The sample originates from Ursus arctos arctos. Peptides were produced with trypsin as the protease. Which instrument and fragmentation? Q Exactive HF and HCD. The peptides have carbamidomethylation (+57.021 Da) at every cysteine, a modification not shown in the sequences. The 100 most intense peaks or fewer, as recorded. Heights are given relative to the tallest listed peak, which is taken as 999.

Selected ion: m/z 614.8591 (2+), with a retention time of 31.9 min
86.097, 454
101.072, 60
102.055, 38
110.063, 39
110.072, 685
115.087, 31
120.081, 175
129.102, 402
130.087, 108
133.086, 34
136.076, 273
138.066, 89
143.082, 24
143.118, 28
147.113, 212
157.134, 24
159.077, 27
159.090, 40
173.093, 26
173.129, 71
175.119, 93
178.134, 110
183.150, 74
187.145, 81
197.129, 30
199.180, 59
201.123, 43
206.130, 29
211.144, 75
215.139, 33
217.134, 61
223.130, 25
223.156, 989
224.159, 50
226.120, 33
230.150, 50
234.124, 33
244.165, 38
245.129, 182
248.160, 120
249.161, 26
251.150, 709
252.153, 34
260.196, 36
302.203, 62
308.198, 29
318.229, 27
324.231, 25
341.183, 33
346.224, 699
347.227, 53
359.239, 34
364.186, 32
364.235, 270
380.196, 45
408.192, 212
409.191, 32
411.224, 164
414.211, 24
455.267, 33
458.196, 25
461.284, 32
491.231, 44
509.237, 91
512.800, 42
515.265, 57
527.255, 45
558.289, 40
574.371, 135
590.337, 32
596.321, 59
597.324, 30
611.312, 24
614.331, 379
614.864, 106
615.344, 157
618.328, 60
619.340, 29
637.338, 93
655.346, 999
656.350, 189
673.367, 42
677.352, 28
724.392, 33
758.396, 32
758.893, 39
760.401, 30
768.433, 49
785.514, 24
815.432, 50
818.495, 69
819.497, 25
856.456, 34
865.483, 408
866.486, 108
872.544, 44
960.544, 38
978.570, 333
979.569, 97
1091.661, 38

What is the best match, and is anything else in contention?
HIIPIPFYTK [99%]

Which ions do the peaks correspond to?
86.097 [imm. L/I] | 110.072 [imm. H] | 120.081 [imm. F] | 129.102 [y1-H2O] | 130.087 [y1-NH3] | 136.076 [imm. Y] | 147.113 [y1] | 183.150 [int IP-CO] | 211.144 [int IP] | 217.134 [int PF-CO] | 223.156 [a2] | 224.159 [a2 isotope] | 230.150 [y2-H2O] | 245.129 [int PF] | 248.160 [y2] | 249.161 [y2 isotope] | 251.150 [b2] | 252.153 [b2 isotope] | 308.198 [int PIP] | 324.231 [int IIP] | 346.224 [b3-H2O] | 347.227 [b3-H2O isotope] | 364.235 [b3] | 408.192 [int PFY] | 409.191 [int PFY isotope] | 411.224 [y3] | 455.267 [int PIPF] | 461.284 [b4] | 509.237 [int PFYT] | 558.289 [y4] | 574.371 [b5] | 618.328 [int PIPFY] | 637.338 [y5-H2O] | 655.346 [y5] | 656.350 [y5 isotope] | 768.433 [y6] | 818.495 [b7] | 819.497 [b7 isotope] | 865.483 [y7] | 866.486 [y7 isotope] | 960.544 [y8-H2O] | 978.570 [y8] | 979.569 [y8 isotope] | 1091.661 [y9]